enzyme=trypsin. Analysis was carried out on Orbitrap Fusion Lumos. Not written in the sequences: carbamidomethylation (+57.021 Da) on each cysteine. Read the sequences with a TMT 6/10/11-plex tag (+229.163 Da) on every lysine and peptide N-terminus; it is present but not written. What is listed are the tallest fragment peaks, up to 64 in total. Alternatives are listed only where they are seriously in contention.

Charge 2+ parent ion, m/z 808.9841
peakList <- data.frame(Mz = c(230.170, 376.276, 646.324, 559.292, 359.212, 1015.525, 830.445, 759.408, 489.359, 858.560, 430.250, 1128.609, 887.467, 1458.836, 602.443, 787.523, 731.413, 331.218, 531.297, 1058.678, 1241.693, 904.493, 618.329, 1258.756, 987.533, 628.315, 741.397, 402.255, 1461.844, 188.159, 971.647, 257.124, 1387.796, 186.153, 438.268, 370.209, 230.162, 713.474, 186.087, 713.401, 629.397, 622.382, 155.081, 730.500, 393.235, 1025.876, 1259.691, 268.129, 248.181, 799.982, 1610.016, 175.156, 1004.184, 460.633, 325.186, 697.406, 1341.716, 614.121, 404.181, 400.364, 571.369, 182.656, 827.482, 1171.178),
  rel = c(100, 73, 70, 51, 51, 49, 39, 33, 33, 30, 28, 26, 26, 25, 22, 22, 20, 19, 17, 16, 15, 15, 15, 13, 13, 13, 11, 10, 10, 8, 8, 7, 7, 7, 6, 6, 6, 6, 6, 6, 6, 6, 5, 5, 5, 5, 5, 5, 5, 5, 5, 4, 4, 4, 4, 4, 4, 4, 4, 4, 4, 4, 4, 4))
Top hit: EAESIAGQLLK
Reliability: secure, 99%
Runners-up: n/a
Modifications: only the fixed ones; Calculated monoisotopic mass: 1615.9551 Da; Error: -0.9 ppm; Matched intensity: 82%; Cleavages seen: 10 of 10; Residues whose order the peaks leave open: none
Interpreted peaks:
  230.170 cleaved tag
  376.276 y_1
  646.324 b_4
  559.292 b_3
  359.212 b_1
  1015.525 b_8
  830.445 b_6
  759.408 b_5
  489.359 y_2
  858.560 y_6
  430.250 b_2
  1128.609 b_9
  887.467 b_7
  602.443 y_3
  787.523 y_5
  731.413 a_5
  331.218 a_1
  531.297 a_3
  1058.678 y_8
  1241.693 b_10
  618.329 a_4
  1258.756 y_10
  987.533 a_8
  628.315 b_4-H2O
  741.397 b_5-H2O
  402.255 a_2
  971.647 y_7
  257.124 int AGQ
  370.209 int IAGQ
  713.474 y_4-NH3
  186.087 int GQ
  730.500 y_4
  799.982 p-H2O 2+